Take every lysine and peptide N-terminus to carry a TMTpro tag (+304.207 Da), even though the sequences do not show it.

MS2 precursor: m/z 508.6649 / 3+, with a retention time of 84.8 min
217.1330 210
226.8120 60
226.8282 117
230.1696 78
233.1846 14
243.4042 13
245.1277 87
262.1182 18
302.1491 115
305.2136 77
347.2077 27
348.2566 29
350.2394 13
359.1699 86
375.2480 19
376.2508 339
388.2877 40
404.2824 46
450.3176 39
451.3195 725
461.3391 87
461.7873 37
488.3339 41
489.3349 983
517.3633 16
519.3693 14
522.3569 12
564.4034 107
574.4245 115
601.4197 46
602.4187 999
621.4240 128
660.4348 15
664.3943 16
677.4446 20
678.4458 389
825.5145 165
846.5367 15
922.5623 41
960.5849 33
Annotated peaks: 217.1330 (int. PF-CO), 245.1277 (int. PF), 262.1182 (int. FGG), 302.1491 (int. PFG), 305.2136 (tag ion), 348.2566 (a1+), 359.1699 (int. PFGG), 376.2508 (b1+), 451.3195 (y1+), 461.3391 (a2+), 461.7873 (y6++), 489.3349 (b2+), 564.4034 (y2+), 574.4245 (a3+), 602.4187 (b3+), 621.4240 (y3+), 660.4348 (y4-H2O+), 678.4458 (y4+), 825.5145 (y5+), 846.5367 (b5+), 922.5623 (y6+), 960.5849 (b7+)
ID: ALIPFGGIK
Conf.: 50%
Lower-ranked matches: AIIPFGGIK 50%
These differ only by I and L, which have the same mass.

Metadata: Protein cleavage by trypsin. MS/MS acquired on Orbitrap Fusion Lumos.